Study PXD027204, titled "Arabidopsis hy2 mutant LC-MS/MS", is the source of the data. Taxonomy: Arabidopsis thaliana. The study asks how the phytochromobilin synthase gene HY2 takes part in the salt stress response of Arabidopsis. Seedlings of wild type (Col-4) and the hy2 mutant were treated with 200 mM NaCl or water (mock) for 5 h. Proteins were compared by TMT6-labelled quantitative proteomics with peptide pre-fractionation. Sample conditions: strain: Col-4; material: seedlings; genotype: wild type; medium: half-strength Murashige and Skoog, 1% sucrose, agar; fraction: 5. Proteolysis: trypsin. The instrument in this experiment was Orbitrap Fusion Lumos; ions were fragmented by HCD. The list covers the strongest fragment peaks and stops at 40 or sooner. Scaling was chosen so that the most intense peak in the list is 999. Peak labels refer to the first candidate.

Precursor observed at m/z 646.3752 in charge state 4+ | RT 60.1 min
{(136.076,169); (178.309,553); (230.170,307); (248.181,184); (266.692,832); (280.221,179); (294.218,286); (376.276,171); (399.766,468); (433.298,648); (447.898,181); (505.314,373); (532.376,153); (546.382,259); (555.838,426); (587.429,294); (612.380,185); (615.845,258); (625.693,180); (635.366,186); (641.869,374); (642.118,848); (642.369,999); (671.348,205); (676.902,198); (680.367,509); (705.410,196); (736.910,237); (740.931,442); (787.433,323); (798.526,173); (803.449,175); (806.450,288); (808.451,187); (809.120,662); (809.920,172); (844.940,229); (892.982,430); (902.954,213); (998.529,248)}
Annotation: 230.170 -> intact tag; 266.692 -> y2 2+; 294.218 -> b1 2+; 399.766 -> b3 2+; 505.314 -> b5 2+; 532.376 -> y2; 555.838 -> b6 2+; 587.429 -> b1; 612.380 -> b7 2+; 615.845 -> y10 2+; 641.869 -> precursor-H2O 4+; 642.118 -> precursor-NH3 4+; 642.369 -> precursor-NH3 4+ M+1; 676.902 -> b8 2+; 680.367 -> y11 2+; 705.410 -> b9 2+; 736.910 -> y12 2+; 740.931 -> b10 2+; 787.433 -> y13 2+; 798.526 -> b3; 806.450 -> b11 2+; 892.982 -> y15 2+; 998.529 -> y17 2+
Potential peptides: {"(+229.16)-K(+229.16)PNPNTIEGAMVAGPDK(+229.16)R": 0.99}
Mods: a TMT 6/10/11-plex tag on the N-terminus, a TMT 6/10/11-plex tag on K1 and a TMT 6/10/11-plex tag on K17; Elemental formula: C104[13C]12H195N28[15N]3O32S; Theoretical neutral mass: 2581.4619 Da; Intensity explained: 66%; Cleavages seen: 10 of 17; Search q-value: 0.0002; Measured neutral mass: 2581.472 Da; Order taken from the database: P2-N3, P4-N5, V12-D16, K17-R18